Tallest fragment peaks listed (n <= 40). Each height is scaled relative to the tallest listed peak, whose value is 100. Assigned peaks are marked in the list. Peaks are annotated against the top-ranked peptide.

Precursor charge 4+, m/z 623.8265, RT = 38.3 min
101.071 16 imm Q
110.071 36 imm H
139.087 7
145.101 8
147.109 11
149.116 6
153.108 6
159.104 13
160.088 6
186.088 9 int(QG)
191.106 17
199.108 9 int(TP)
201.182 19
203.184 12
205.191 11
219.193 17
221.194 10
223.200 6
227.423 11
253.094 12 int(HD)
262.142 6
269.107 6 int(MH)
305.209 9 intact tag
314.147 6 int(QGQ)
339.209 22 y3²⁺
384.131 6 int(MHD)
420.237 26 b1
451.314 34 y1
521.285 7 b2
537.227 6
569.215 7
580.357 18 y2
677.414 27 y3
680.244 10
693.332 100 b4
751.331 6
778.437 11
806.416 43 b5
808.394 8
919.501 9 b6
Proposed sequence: [+304.2054]-DTGDLLQGQMHDVTPEK[+304.2054] 99%
Modified residues: an iTRAQ 8-plex tag on the N-terminus and an iTRAQ 8-plex tag on K17 | Molecular formula: C92[13C]14H174N28[15N]2O36S | Calculated mass: 2491.2838 Da | Error: -2.8 ppm | Cleavages seen: 8 of 16 | Precursor neutral mass: 2491.277 Da | Order not shown by the fragments: G3-D4, Q7-T14

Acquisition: Source organism: Capra hircus. Proteolytic enzyme: trypsin. Data acquired on Q Exactive HF.